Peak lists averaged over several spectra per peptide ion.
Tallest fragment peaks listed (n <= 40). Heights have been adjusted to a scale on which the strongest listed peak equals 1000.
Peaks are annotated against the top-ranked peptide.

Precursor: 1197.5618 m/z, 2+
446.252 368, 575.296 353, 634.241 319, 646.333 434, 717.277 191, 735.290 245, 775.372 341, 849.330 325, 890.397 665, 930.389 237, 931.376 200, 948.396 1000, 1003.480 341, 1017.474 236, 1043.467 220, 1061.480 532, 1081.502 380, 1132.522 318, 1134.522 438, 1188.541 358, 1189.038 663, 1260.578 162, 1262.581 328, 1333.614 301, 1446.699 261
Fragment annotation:
m/z 446.252: y4
m/z 575.296: y5
m/z 634.241: b7
m/z 646.333: y6
m/z 717.277: b8-18
m/z 735.290: b8
m/z 775.372: y7
m/z 849.330: b9
m/z 890.397: y8
m/z 930.389: b10-18
m/z 931.376: b10-17
m/z 948.396: b10
m/z 1003.480: y9
m/z 1017.474: y19^2
m/z 1043.467: b11-18
m/z 1061.480: b11
m/z 1081.502: y21^2
m/z 1132.522: b12
m/z 1134.522: y10
m/z 1188.541: parent-18^2
m/z 1189.038: parent-17^2
m/z 1260.578: b13
m/z 1262.581: y11
m/z 1333.614: y12
m/z 1446.699: y13
Match: TMGATGDTNVLAQMIDEAEGLEK
Reliability: 0.99
Modifications: none | Elemental formula: C98H164N26O39S2 | Cleavages seen: 15 of 22

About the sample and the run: Material from Zea mays was analysed. The fragmentation method was CID.